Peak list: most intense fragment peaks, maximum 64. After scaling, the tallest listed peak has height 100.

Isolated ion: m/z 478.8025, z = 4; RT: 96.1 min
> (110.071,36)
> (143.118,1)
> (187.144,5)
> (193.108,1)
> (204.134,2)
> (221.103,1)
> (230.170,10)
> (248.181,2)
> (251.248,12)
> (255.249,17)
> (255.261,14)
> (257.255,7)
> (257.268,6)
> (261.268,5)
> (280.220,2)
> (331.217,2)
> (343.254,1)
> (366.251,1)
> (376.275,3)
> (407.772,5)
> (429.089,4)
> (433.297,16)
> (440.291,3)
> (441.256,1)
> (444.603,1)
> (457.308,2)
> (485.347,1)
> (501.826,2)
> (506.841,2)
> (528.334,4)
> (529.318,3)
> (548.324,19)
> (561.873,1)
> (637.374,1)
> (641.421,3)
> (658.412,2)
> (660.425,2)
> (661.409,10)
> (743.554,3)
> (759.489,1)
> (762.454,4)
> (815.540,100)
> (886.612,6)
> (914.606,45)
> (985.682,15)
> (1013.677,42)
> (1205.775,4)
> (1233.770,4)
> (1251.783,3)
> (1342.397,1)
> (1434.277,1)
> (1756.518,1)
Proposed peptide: [+229.1629]-K[+229.1629]LDVVHTLDGK[+229.1629] - 99%
Molecular formula: C78[13C]12H153N18[15N]3O23 | Calculated monoisotopic mass: 1911.1762 Da | Intensity explained: 71% | Protein match: E3 UFM1-protein ligase 1 (A0A3Q2CWR1) | Protein positions: 44-54 | Taxon: Cyprinodon variegatus | Observed mass: 1911.181 Da | Residues whose order the peaks leave open: K1-D3
Peak labels: 815.540 = b3, 914.606 = b4, 1013.677 = b5, 110.071 = imm. H, 548.324 = y3, 433.297 = y2, 985.682 = a5, 230.170 = cleaved tag, 661.409 = y4, 886.612 = a4, 762.454 = y5, 1233.770 = b7-H2O, 376.275 = y1, 1251.783 = b7, 441.256 = y6-H2O(2+)

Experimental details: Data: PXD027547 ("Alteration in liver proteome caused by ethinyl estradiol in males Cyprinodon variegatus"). The origin of the sample is Cyprinodon variegatus. The study asks how the synthetic estrogen ethinyl estradiol changes the liver proteome of adult male sheepshead minnow. Fish were exposed to 100 ng/L ethinyl estradiol or a DMSO solvent control for 7 days. Five pools per treatment, each of three fish, were labelled in one TMT10-plex set and split into 8 fractions. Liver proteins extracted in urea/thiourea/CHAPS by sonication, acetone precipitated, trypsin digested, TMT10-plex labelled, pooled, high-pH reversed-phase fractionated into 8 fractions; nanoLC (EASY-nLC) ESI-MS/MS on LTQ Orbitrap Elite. Conditions of this sample: run type: fraction series; material: liver; sex: male; TMT mix: 5 ethinyl estradiol 100 ng/L pools and 5 solvent control (DMSO) pools; time: 7 days exposure. Proteolysis: trypsin. Instrument | LTQ Orbitrap Elite.